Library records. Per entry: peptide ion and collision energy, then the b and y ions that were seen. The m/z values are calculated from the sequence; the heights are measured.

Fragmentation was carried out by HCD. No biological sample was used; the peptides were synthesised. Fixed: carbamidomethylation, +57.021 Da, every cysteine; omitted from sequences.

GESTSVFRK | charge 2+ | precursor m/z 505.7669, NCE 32
-----
#1 peak 147.1128 238 "y1"
#2 peak 187.0713 790 "b2"
#3 peak 274.1034 174 "b3"
#4 peak 275.1790 14 "y4++"
#5 peak 303.2139 92 "y2"
#6 peak 318.6950 106 "y5++"
#7 peak 369.2189 217 "y6++"
#8 peak 412.7349 616 "y7++"
#9 peak 450.2823 410 "y3"
#10 peak 477.2562 101 "y8++"
#11 peak 549.3508 348 "y4"
#12 peak 636.3828 1000 "y5"
#13 peak 737.4304 507 "y6"
#14 peak 824.4625 981 "y7"
#15 peak 864.4210 45 "b8"
-----

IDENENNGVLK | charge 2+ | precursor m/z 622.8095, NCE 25
-----
#1 peak 147.1128 387 "y1"
#2 peak 229.1183 1000 "b2"
#3 peak 260.1969 522 "y2"
#4 peak 358.1609 269 "b3"
#5 peak 359.2653 67 "y3"
#6 peak 387.2112 17 "y7++"
#7 peak 416.2867 206 "y4"
#8 peak 444.2327 54 "y8++"
#9 peak 472.2038 107 "b4"
#10 peak 508.7540 221 "y9++"
#11 peak 530.3297 203 "y5"
#12 peak 566.2675 137 "y10++"
#13 peak 601.2464 111 "b5"
#14 peak 644.3726 576 "y6"
#15 peak 715.2893 24 "b6"
#16 peak 773.4152 467 "y7"
#17 peak 829.3323 24 "b7"
#18 peak 887.4581 751 "y8"
#19 peak 985.4221 58 "b9"
#20 peak 1016.5007 861 "y9"
#21 peak 1098.5062 43 "b10"
#22 peak 1131.5277 955 "y10"
-----

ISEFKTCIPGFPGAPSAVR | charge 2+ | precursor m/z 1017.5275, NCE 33
-----
#1 peak 175.1190 50 "y1"
#2 peak 201.1234 28 "b2"
#3 peak 330.1660 64 "b3"
#4 peak 345.2245 8 "y3"
#5 peak 477.2344 44 "b4"
#6 peak 529.3093 66 "y5"
#7 peak 605.3293 40 "b5"
#8 peak 657.3679 9 "y7"
#9 peak 706.3770 78 "b6"
#10 peak 754.4206 250 "y8"
#11 peak 779.4139 41 "y15++"
#12 peak 852.9481 31 "y16++"
#13 peak 866.4077 94 "b7"
#14 peak 901.4890 28 "y9"
#15 peak 917.4694 10 "y17++"
#16 peak 958.5105 53 "y10"
#17 peak 979.4918 97 "b8"
#18 peak 1055.5632 1000 "y11"
#19 peak 1168.6473 87 "y12"
#20 peak 1280.6344 23 "b11"
#21 peak 1328.6780 124 "y13"
#22 peak 1429.7256 165 "y14"
#23 peak 1557.8206 9 "y15"
-----

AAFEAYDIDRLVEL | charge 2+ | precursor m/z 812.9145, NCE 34
-----
#1 peak 132.1019 190 "y1"
#2 peak 143.0815 226 "b2"
#3 peak 261.1445 118 "y2"
#4 peak 290.1499 597 "b3"
#5 peak 360.2129 29 "y3"
#6 peak 419.1925 441 "b4"
#7 peak 490.2296 175 "b5"
#8 peak 576.7697 118 "b10++"
#9 peak 629.3981 350 "y5"
#10 peak 653.2930 45 "b6"
#11 peak 744.4250 354 "y6"
#12 peak 768.3199 38 "b7"
#13 peak 777.3959 8 "y13++"
#14 peak 857.5091 519 "y7"
#15 peak 881.4039 9 "b8"
#16 peak 972.5360 709 "y8"
#17 peak 1135.5994 1000 "y9"
#18 peak 1152.5320 287 "b10"
#19 peak 1206.6365 897 "y10"
#20 peak 1265.6161 239 "b11"
#21 peak 1335.6791 402 "y11"
#22 peak 1364.6844 242 "b12"
#23 peak 1482.7474 93 "y12"
#24 peak 1493.7271 45 "b13"
-----

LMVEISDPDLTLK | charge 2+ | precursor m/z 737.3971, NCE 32
-----
#1 peak 147.1128 125 "y1"
#2 peak 245.1318 909 "b2"
#3 peak 260.1969 90 "y2"
#4 peak 344.2002 177 "b3"
#5 peak 361.2445 147 "y3"
#6 peak 473.2428 224 "b4"
#7 peak 474.3286 166 "y4"
#8 peak 686.4083 1000 "y6"
#9 peak 801.4352 159 "y7"
#10 peak 888.4673 574 "y8"
#11 peak 1001.5513 475 "y9"
#12 peak 1130.5940 395 "y10"
#13 peak 1229.6624 315 "y11"
-----

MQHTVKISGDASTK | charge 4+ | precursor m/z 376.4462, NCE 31
-----
#1 peak 147.1128 768 "y1"
#2 peak 168.0999 44 "y3++"
#3 peak 199.0863 38 "b3++"
#4 peak 203.6185 50 "y4++"
#5 peak 248.1605 564 "y2"
#6 peak 260.1064 93 "b2"
#7 peak 328.1761 89 "b9+++"
#8 peak 335.1925 1000 "y3"
#9 peak 363.1918 24 "b6++"
#10 peak 366.5185 27 "b10+++"
#11 peak 397.1653 171 "b3"
#12 peak 406.2296 529 "y4"
#13 peak 415.2262 58 "y12+++"
#14 peak 419.7338 188 "b7++"
#15 peak 453.7482 161 "y9++"
#16 peak 463.2498 47 "b8++"
#17 peak 491.7606 43 "b9++"
#18 peak 498.2129 87 "b4"
#19 peak 521.2566 157 "y5"
#20 peak 549.2740 177 "b10++"
#21 peak 553.8062 52 "y11++"
#22 peak 578.2780 187 "y6"
#23 peak 597.2814 140 "b5"
#24 peak 665.3101 486 "y7"
#25 peak 725.3763 46 "b6"
#26 peak 778.3941 152 "y8"
#27 peak 838.4604 113 "b7"
#28 peak 906.4891 33 "y9"
-----

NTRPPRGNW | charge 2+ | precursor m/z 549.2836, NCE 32
-----
#1 peak 205.0972 112 "y1"
#2 peak 216.0979 99 "b2"
#3 peak 361.7065 165 "b6++"
#4 peak 363.6877 126 "y6++"
#5 peak 372.1990 344 "b3"
#6 peak 390.2172 37 "b7++"
#7 peak 441.7383 55 "y7++"
#8 peak 447.2386 136 "b8++"
#9 peak 492.2621 57 "y8++"
#10 peak 532.2626 135 "y4"
#11 peak 629.3154 54 "y5"
#12 peak 726.3682 1000 "y6"
-----

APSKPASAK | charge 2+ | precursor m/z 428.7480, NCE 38
-----
#1 peak 147.1128 653 "y1"
#2 peak 169.0972 291 "b2"
#3 peak 218.1499 79 "y2"
#4 peak 256.1292 159 "b3"
#5 peak 305.1819 162 "y3"
#6 peak 384.2242 120 "b4"
#7 peak 393.2294 302 "y8++"
#8 peak 473.2718 1000 "y5"
#9 peak 601.3668 136 "y6"
#10 peak 688.3988 407 "y7"
#11 peak 785.4516 95 "y8"
-----